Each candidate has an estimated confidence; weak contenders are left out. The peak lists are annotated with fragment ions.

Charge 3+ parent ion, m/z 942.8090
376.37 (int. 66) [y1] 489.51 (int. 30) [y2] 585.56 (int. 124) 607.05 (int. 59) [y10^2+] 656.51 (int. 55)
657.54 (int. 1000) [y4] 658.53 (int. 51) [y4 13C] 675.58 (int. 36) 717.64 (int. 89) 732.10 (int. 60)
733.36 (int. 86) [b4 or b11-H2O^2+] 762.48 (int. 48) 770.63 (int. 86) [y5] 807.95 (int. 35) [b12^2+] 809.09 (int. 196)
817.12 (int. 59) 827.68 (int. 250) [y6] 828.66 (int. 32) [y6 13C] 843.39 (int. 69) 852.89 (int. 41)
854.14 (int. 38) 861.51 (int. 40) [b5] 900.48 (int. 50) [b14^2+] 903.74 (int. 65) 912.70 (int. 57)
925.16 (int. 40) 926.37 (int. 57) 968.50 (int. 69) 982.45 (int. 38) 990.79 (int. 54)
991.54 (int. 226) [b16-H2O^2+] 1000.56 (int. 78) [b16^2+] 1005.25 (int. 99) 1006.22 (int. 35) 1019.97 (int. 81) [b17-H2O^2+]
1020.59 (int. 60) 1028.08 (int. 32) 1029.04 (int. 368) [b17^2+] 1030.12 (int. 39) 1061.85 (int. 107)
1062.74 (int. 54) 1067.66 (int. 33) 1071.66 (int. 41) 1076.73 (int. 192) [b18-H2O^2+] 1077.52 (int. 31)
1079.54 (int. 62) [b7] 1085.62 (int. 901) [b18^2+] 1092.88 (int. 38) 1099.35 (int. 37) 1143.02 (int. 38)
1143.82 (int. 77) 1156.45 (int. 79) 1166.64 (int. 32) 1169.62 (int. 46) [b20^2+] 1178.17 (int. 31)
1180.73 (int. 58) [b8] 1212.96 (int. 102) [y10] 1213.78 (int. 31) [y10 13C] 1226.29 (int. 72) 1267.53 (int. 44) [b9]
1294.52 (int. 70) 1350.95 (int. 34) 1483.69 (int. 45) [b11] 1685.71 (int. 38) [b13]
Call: [TMT6plex]-QDMEQAM[Oxidation]TSSEMANSLGLPALK[TMT6plex]
Certainty: high, 95%
Molecular formula: C112[13C]8H202N28[15N]2O41S3
Precursor error: +1.3 ppm
Explained intensity: 64%
Bond coverage: 13 of 21
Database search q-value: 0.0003

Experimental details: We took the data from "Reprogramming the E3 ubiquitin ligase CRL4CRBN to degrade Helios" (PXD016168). The sample analysed here came from Homo sapiens. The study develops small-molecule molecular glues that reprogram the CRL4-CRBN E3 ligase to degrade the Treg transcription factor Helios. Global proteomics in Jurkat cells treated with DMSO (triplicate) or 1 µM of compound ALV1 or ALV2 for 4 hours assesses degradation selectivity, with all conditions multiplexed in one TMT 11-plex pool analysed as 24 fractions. Sample details: run type: fraction series; strain: Jurkat; material: cells; health: T-cell acute lymphoblastic leukemia cell line; time: 4 hours; tmt channels: vehicle (DMSO) x3, ALV1 1 µM, ALV2 1 µM; fraction: 13. Digestion protease: trypsin. Tandem mass spectra were obtained on Orbitrap Fusion Lumos by means of CID fragmentation. Fragment masses are of low resolution, good to about 0.5 m/z.